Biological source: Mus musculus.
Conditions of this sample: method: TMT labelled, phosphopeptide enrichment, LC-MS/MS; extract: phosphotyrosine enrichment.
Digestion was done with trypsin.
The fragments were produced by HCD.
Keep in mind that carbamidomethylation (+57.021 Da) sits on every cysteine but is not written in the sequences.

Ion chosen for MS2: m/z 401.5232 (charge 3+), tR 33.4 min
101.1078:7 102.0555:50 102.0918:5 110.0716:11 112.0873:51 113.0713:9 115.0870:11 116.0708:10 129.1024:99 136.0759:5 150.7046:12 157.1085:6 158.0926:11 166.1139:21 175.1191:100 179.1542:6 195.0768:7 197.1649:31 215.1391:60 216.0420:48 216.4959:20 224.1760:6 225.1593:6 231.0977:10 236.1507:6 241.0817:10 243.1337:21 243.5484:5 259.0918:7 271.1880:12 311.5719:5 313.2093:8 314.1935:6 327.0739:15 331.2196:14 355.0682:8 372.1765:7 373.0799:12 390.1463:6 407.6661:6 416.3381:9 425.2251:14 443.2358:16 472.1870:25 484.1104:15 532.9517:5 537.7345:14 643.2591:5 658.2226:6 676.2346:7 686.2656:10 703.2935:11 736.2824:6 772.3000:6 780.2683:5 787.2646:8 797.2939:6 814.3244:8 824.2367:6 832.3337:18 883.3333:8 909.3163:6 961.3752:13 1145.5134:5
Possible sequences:
  KLEEY(ph)ERR (98%)
Modified residues: phosphorylation on Y5
Calculated mass: 1201.5493 Da
Matched intensity: 48%
Backbone bonds with an ion: 6 of 7
Residues the ladder does not order: Y5-E6
Matched peaks:
y1	175.12
imm. R-NH3	112.09
imm. E	102.06
imm. Y(ph)	216.04
y6-H2O++	472.19
y2++	166.11
y5	832.33
y3-NH3	443.24
y7++	537.73
y2	331.22
y6	961.38
y4	703.29
y1-NH3	158.09
y4-NH3	686.27
y2-H2O	313.21
y5-H2O	814.32
a1	101.11
internal LEE	372.18
y5-H2O++	407.67
b2-H2O	224.18
b2-NH3	225.16
y1-H2O	157.11
internal EY(ph)ER	658.22
y2-NH3	314.19
imm. Y	136.08